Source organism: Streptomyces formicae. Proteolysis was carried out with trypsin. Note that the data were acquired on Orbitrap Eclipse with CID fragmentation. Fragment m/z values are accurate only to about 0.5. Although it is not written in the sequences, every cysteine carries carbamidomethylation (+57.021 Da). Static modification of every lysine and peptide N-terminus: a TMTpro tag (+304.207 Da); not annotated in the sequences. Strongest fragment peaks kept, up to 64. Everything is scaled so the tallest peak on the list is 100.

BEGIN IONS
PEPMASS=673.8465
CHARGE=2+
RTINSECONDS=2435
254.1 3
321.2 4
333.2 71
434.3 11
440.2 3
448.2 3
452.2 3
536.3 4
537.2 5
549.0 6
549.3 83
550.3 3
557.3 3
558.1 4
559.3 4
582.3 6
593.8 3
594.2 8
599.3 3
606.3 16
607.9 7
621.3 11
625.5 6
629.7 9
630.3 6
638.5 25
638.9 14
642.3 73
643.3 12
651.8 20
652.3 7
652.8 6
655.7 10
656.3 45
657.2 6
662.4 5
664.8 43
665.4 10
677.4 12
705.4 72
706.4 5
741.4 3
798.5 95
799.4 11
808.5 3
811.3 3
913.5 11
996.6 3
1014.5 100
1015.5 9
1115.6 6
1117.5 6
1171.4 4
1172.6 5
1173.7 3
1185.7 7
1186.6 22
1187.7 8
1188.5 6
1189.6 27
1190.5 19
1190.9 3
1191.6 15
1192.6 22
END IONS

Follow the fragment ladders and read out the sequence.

The precursor has m/z 673.8465 and charge 2+, which gives a neutral mass of 1345.678 Da.

With water plus a proton (19.018) as the starting point, the y ladder from the C-terminus reads:
y 333.2: +314.2 = tentatively Q + W, order unknown
y 448.2: +115.0 = D
y 642.3: +194.1 = tentatively G + H, or P + P, order unknown
y 741.4: +99.1 = V
y 798.5: +57.1 = G
y 913.5: +115.0 = D
The last y ion falls 433.2 short of MH+, which corresponds to E with the terminal +304.21

b ladder, starting at 1.007 for a proton, read from the N-terminus:
b1 434.3: +433.3 = E with the terminal +304.21
b2 549.3: +115.0 = D
b3 606.3: +57.0 = G
b4 705.4: +99.1 = V
b 1014.5: +309.1 = a gap, left open
b 1115.6: +101.1 = T
b 1172.6: +57.0 = G
Last b -> MH+ - H2O (whole peptide): 156.1 = R

Putting the steps together: EDGV<194.1>DTGR. This is not a full sequence.

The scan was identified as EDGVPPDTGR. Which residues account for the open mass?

- PP: calculated 194.106, observed 194.1
Whole peptide: calculated 1345.680 Da, measured 1345.678.

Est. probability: 99%
Marked peaks:
  1014.5 b7
  798.5 y8
  549.3 b2
  642.3 y6
  705.4 b4
  333.2 y3
  664.8 p-H2O²⁺
  606.3 b3
  677.4 a4
  643.3 y6 isotope
  913.5 y9
  799.4 y8 isotope
  434.3 b1
  1015.5 b7 isotope
  1115.6 b8
  706.4 b4 isotope
  1172.6 b9
  448.2 y4
  996.6 b7-H2O
  741.4 y7
  550.3 b2 isotope
  1173.7 b9 isotope